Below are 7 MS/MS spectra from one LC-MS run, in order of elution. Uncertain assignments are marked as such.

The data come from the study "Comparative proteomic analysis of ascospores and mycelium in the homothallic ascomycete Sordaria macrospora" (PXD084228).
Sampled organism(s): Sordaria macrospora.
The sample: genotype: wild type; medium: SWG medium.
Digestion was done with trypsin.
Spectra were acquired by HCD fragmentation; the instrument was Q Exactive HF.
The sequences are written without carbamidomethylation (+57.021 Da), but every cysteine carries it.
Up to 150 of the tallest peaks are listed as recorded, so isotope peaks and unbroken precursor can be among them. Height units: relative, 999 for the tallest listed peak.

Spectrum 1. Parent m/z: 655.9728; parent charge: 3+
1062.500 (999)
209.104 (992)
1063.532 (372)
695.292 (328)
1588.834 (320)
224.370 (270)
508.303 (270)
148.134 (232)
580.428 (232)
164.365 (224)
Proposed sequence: AHQWGDHAPEEGQVTFR isolated at M+1, probability 60%
Annotation: 209.104: b2, 695.292: b6, 1062.500: y9

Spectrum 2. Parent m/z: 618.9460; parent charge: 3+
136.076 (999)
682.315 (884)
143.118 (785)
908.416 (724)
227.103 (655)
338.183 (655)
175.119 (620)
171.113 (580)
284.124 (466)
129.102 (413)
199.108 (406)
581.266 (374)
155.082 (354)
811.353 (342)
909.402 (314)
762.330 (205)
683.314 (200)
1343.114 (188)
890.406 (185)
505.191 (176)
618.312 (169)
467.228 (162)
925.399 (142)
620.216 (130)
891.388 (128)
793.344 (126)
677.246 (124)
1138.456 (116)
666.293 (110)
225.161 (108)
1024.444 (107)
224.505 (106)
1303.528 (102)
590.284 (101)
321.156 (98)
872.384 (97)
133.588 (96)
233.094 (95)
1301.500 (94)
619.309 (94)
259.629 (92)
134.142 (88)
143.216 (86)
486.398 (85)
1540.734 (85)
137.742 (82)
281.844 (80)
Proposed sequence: GLVGPEYDDPETNEYR isolated at M+1, probability 99%
Annotation: 136.076: imm(Y), 143.118: a2, 155.082: internal-GP, 171.113: b2, 175.119: y1, 199.108: internal-PE-CO, 227.103: internal-PE, 284.124: internal-GPE, 321.156: y2-NH3, 338.183: y2, 467.228: y3, 505.191: internal-PEYD, 581.266: y4, 682.315: y5, 683.314: y5 isotope, 793.344: y6-H2O, 811.353: y6, 890.406: y7-H2O, 891.388: y7-NH3, 908.416: y7, 1138.456: y9

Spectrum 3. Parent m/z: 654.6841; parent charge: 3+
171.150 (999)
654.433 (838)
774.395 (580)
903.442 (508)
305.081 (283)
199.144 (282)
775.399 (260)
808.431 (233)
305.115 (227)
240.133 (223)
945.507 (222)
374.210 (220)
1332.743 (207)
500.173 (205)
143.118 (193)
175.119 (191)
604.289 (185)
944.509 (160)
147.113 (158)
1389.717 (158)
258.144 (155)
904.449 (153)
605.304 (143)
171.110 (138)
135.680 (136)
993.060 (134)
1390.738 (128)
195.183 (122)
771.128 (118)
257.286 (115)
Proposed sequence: VVDEKPYLIEGLEEAQK isolated at M+2, probability 90%
Annotation: 143.118: internal-GL-CO, 147.113: y1, 171.110: internal-GL, 171.150: a2, 199.144: b2, 258.144: y2-NH3, 604.289: y5, 774.395: y7, 775.399: y7 isotope, 903.442: y8, 904.449: y8 isotope, 944.509: b8, 945.507: b8 isotope, 1389.717: y12

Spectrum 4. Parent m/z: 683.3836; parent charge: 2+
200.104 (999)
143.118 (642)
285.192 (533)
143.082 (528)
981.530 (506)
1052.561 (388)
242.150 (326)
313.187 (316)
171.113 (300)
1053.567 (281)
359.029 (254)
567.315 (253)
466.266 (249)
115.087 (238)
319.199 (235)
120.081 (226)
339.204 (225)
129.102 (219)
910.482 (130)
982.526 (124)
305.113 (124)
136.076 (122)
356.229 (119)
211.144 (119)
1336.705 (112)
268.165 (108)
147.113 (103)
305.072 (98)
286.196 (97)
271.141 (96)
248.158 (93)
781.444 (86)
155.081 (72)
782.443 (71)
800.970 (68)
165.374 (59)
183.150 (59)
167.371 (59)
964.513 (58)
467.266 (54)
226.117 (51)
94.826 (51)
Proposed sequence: AAGLAAETLTFATK isolated at M+1, probability 90%
Annotation: 115.087: a2, 120.081: imm(F), 129.102: y1-H2O, 143.082: b2, 143.118: internal-GL-CO, 147.113: y1, 171.113: internal-GL, 200.104: b3, 242.150: internal-AGL, 248.158: y2, 285.192: a4, 286.196: a4 isotope, 313.187: b4, 319.199: y3, 466.266: y4, 467.266: y4 isotope, 567.315: y5, 781.444: y7, 782.443: y7 isotope, 910.482: y8, 964.513: y9-NH3, 981.530: y9, 982.526: y9 isotope, 1052.561: y10, 1053.567: y10 isotope

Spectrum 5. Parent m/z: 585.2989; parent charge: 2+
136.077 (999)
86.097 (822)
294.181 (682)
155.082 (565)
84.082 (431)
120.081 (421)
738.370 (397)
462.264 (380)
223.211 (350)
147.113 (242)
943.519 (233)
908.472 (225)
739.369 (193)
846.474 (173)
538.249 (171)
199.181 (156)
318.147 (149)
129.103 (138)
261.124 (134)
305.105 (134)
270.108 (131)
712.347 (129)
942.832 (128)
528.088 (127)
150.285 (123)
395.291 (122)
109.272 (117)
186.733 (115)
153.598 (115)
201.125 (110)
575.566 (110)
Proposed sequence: YPGISIEDFK isolated at M+1, probability 99%
Annotation: 84.082: imm(K-NH3), 86.097: imm(L/I), 120.081: imm(F), 129.103: y1-H2O, 136.077: imm(Y), 147.113: y1, 155.082: internal-PG, 201.125: internal-IS, 261.124: b2, 294.181: y2, 318.147: b3, 538.249: y4, 738.370: y6, 739.369: y6 isotope, 908.472: y8

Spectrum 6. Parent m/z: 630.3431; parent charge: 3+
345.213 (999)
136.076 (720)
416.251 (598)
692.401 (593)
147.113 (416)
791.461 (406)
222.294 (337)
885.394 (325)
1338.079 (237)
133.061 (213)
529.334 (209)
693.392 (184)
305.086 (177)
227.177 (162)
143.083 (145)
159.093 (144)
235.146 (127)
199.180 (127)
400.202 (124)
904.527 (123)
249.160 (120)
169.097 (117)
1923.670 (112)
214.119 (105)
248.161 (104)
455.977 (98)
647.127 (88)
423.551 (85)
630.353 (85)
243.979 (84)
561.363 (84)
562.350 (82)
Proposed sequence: ILEANNDDVLVYIAPTK isolated at M+1, probability 99%
Annotation: 136.076: imm(Y), 147.113: y1, 169.097: internal-AP, 199.180: a2, 227.177: b2, 248.161: y2, 345.213: y3, 416.251: y4, 529.334: y5, 692.401: y6, 791.461: y7, 885.394: b8

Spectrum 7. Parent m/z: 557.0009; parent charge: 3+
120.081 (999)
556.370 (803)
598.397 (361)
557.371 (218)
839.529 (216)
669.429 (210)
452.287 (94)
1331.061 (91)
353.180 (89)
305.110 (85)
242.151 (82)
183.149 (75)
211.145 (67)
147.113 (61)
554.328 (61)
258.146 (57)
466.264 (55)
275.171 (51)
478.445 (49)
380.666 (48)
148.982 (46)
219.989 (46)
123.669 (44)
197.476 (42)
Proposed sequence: QGIALAFQGIAPLLQK isolated at M+1, probability 90%
Annotation: 120.081: imm(F), 147.113: y1, 183.149: internal-PL-CO, 211.145: internal-PL, 242.151: internal-LQ, 258.146: y2-NH3, 275.171: y2, 353.180: b4-NH3, 452.287: internal-PLLQ, 466.264: b5-NH3, 554.328: b6, 598.397: y5, 669.429: y6, 839.529: y8